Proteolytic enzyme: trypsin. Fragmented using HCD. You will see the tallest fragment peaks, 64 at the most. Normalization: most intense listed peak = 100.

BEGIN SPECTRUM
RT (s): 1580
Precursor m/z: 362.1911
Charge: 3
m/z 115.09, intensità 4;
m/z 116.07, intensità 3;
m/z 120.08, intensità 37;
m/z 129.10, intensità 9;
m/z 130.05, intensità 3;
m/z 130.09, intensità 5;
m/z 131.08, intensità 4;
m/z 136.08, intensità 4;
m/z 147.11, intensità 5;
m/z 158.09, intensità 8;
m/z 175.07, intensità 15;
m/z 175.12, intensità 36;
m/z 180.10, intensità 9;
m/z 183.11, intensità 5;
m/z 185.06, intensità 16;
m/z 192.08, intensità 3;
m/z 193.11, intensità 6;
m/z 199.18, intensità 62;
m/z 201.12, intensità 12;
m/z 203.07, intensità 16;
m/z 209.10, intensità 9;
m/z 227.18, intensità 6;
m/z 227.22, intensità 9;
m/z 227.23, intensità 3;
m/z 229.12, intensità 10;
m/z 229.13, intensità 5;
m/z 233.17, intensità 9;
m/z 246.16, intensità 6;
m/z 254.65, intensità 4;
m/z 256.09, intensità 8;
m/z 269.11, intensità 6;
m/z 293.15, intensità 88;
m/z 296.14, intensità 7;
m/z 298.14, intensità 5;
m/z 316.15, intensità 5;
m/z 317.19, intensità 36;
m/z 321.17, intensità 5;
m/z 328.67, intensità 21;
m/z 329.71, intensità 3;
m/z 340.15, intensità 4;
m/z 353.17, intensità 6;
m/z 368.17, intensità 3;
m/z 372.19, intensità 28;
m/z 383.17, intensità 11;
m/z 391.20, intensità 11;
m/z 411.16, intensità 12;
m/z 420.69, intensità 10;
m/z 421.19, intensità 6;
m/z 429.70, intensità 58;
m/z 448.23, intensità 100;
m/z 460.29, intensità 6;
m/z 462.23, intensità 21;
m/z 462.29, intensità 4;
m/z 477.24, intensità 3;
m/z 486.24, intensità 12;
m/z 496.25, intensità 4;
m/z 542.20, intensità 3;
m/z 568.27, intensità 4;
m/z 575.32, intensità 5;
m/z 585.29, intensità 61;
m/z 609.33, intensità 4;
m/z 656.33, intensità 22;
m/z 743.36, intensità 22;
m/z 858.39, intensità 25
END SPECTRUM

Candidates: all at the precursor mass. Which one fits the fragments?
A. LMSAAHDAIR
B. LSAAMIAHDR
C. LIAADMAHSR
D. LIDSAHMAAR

D = LIDSAHMAAR.

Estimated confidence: 0.99
Fragment ions:
158.09	y1-17
175.07	internal DS-28
175.12	y1
185.06	internal DS-18
199.18	a2
201.12	internal ID-28
203.07	internal DS
209.10	internal AH
227.18	b2
229.12	internal ID
229.13	y2-17
246.16	y2
269.11	internal HM
293.15	y5(2+)
296.14	internal SAH
298.14	internal IDS-18
316.15	internal IDS
317.19	y3
328.67	y6(2+)
340.15	internal AHM
372.19	y7(2+)
411.16	internal DSAH
420.69	y8-18(2+)
421.19	y8-17(2+)
429.70	y8(2+)
448.23	y4
477.24	y9-18(2+)
486.24	y9(2+)
568.27	y5-17
585.29	y5
656.33	y6
743.36	y7
858.39	y8